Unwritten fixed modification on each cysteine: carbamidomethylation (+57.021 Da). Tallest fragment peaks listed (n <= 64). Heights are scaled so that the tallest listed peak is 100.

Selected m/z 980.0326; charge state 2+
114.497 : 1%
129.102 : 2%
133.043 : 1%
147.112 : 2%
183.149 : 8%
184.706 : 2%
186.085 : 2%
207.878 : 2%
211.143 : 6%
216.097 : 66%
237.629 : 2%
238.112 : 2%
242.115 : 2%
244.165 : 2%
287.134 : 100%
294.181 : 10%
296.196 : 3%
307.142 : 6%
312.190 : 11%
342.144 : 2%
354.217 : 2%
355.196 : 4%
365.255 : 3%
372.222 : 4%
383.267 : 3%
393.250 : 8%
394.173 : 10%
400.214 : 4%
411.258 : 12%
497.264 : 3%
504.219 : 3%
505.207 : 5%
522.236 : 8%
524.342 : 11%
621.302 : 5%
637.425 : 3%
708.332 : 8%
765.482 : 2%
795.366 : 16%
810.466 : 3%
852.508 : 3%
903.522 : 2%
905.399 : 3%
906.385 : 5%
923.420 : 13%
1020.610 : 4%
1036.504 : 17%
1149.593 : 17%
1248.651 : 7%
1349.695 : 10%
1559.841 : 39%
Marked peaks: y1 +K (147.112), y2 +C (307.142), y3 +S (394.173), y4 +Q (522.236), y5 +V (621.302), y6 +S (708.332), y7 +S (795.366), y8 +Q (923.420), y9 +L (1036.504), y10 +I (1149.593), y11 +V (1248.651), y12 +T (1349.695), y14 +PL (1559.841), b2 +TN (216.097), b3 +A (287.134), b4 +I (400.214), b5 +P (497.264), b8 +LTV (810.466), y1-H2O (129.102), y4-H2O (504.219), y4-NH3 (505.207), y8-H2O (905.399), y8-NH3 (906.385), a4 (372.222), int. IP-CO (183.149), int. NA (186.085), int. IP (211.143), int. PLT-H2O (294.181), int. PLT (312.190), int. PLTV (411.258), int. PLTVI (524.342), int. PLTVIL (637.425), Imm-C(cam) (133.043)
Suggested sequence: TNAIPLTVILQSSVQSCK
Certainty: uncertain
Alternatives: TNALPLTVILQSSVQSCK - uncertain
Leucine and isoleucine cannot be told apart here.
Precursor neutral mass: 1958.051 Da

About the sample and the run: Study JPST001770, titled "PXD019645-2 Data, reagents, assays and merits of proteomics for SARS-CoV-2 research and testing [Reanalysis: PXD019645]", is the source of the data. The proteins had been digested by trypsin. The instrument used was Orbitrap Fusion Lumos.